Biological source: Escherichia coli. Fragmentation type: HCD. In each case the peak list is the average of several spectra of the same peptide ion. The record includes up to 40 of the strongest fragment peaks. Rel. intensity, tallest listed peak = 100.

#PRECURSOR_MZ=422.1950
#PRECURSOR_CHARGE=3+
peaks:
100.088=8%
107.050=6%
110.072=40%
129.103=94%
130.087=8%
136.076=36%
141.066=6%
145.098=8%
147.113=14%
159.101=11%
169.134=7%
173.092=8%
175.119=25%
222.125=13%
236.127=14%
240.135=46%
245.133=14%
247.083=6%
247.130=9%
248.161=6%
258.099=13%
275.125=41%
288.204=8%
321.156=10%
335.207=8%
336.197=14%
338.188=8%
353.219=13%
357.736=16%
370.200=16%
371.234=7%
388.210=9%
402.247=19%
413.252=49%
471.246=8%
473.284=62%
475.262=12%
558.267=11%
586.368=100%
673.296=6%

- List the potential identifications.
  HHI[+31.9898]TADGYYR, probability 0.99

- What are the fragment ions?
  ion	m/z
immonium H	110.072
immonium Y	136.076
y1	175.119
a2	247.130
b2	275.125
y2-NH3	321.156
y4	558.267
y5	673.296

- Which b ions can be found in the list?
  b2.